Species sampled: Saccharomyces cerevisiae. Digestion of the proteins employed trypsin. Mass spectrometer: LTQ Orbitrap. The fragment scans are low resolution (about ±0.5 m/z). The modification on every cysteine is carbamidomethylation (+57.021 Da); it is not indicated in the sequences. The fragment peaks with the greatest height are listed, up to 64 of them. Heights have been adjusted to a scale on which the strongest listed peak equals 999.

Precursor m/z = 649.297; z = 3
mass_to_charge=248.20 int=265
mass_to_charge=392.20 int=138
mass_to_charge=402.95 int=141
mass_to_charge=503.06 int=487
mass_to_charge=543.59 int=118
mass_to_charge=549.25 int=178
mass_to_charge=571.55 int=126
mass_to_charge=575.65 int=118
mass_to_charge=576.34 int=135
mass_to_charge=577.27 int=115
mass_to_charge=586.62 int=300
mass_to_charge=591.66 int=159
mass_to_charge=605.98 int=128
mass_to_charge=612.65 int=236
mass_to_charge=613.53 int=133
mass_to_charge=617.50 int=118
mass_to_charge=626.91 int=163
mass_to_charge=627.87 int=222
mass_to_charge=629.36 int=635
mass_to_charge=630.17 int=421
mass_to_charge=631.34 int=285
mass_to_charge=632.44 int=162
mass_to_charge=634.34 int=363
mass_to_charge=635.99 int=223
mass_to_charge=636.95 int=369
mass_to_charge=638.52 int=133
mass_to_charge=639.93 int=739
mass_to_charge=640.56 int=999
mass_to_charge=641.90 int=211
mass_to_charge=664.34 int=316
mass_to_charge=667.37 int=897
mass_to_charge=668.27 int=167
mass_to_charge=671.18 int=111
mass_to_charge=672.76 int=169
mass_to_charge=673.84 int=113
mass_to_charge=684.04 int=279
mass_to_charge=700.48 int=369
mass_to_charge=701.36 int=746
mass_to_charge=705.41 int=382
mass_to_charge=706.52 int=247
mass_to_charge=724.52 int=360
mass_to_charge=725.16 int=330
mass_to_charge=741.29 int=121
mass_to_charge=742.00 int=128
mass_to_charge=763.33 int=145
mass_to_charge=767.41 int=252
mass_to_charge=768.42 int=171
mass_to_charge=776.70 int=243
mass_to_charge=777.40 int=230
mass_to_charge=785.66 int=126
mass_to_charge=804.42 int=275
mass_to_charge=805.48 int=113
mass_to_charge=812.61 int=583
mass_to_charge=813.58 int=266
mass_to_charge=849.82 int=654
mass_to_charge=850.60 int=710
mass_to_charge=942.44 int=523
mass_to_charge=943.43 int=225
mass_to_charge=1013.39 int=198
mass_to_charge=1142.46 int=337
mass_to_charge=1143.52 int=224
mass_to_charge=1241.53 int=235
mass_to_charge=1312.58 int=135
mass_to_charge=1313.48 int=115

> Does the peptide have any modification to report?
No reportable modification.

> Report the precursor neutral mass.
1944.869 Da; that is (m/z − 1.00728) times 3.

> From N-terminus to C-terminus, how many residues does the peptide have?
Residue count: 16.

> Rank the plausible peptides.
RNYDDYDAEVAKEETK
How sure: high, 99%

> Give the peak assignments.
248.20 y2 | 402.95 y7²⁺ | 503.06 y9²⁺ | 549.25 b4 | 634.34 y5 | 641.90 y11²⁺ | 664.34 b5 | 705.41 y6 | 785.66 b13²⁺ | 804.42 y7 | 805.48 y7 isotope | 849.82 b14²⁺ | 942.44 b7 | 943.43 b7 isotope | 1013.39 b8 | 1142.46 b9 | 1143.52 b9 isotope | 1241.53 b10 | 1312.58 b11 | 1313.48 b11 isotope

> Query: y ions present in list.
y2, y5, y6, y7, y9 and y11.

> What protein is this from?
Histone H2A.Z-specific chaperone CHZ1 (CHZ1, P40019), residues 36 to 51.

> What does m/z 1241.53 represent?
Ion b10 is the peak at m/z 1241.53: the first 10 residues (RNYDDYDAEV), charge 1+.